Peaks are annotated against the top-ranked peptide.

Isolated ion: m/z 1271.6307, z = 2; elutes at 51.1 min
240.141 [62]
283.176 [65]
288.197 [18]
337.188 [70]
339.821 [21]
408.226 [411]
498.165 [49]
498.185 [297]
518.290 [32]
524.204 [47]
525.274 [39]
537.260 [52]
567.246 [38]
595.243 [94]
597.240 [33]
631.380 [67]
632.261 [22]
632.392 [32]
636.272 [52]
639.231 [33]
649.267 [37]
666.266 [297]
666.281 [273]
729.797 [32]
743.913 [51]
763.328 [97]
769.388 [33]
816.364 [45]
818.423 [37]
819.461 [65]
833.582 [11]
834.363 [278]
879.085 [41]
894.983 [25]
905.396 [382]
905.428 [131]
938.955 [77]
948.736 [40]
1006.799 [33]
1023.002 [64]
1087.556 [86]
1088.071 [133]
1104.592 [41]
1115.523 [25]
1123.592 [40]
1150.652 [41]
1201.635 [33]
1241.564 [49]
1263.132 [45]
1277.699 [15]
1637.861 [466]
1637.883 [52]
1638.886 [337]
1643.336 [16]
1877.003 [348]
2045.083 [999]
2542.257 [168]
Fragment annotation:
y4	518.290
y5 +L	631.380
y15	1637.883
y18 +PAA	1877.003
y20 +PA	2045.083
y21++ +E	1087.556
b5	498.185
b6 +P	595.243
b7 +A	666.266
b8 +P	763.328
b9 +A	834.363
b10 +A	905.396
b9-H2O	816.364
a6	567.246
p-NH3++	1263.132
p	2542.257
int. PAPA	337.188
int. PAPAA	408.226
Ranked matches:
1. [-17.0265]-QDAAEPAPAAPPAPTAEETLLTEIR: 90%
Modifications: cyclisation to pyroglutamate on the N-terminus
Chemical formula: C111H176N28O40
Monoisotopic mass: 2541.2599 Da
Precursor error: -5.1 ppm
Explained intensity: 59%
Bond coverage: 9 of 24
Organism: Caulobacter vibrioides
Measured neutral mass: 2541.247 Da
Order not fixed by the main ion series: Q1-A4, P11-L20, T22-R25

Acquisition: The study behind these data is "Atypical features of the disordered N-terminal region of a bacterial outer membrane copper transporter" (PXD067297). The analysed material came from Caulobacter vibrioides NA1000. Sample conditions: strain: NA1000; medium: PYE. Digested with trypsin. The mass spectrometer used for acquisition was timsTOF Pro.